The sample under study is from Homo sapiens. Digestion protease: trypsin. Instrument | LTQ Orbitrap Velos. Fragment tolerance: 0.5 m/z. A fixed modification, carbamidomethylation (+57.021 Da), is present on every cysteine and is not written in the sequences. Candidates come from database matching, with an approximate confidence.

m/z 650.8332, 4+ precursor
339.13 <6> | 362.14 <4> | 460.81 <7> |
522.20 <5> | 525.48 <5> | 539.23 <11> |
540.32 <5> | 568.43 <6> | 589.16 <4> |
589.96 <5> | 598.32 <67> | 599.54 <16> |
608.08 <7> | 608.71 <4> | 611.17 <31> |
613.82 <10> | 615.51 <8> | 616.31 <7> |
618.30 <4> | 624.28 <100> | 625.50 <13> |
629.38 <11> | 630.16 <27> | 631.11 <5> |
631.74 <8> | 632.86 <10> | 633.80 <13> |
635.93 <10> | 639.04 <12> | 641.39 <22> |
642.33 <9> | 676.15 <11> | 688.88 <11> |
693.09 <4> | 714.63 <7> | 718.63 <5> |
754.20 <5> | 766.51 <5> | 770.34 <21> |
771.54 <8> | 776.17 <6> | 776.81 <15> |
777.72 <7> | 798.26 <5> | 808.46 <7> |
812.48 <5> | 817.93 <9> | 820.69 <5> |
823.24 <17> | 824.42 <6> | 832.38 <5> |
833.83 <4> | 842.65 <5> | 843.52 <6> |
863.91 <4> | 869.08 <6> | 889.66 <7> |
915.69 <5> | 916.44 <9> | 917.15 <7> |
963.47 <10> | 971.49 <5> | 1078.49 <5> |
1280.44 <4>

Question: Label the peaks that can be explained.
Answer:
y3-NH3: 362.14
y4: 539.23
y9^2+: 589.96
y15^3+: 611.17
b6-NH3: 624.28
b6: 641.39
b6 isotope: 642.33
y5: 676.15
y11^2+: 718.63
b7: 770.34
b7 isotope: 771.54
b14^2+: 776.81
y13^2+: 817.93
y6: 823.24
y6 isotope: 824.42
b16^2+: 889.66
y15^2+: 916.44
b17^2+: 963.47

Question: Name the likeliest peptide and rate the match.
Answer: RDPGNTEPVKAKEELIFHCGFR
Confidence in the match: very high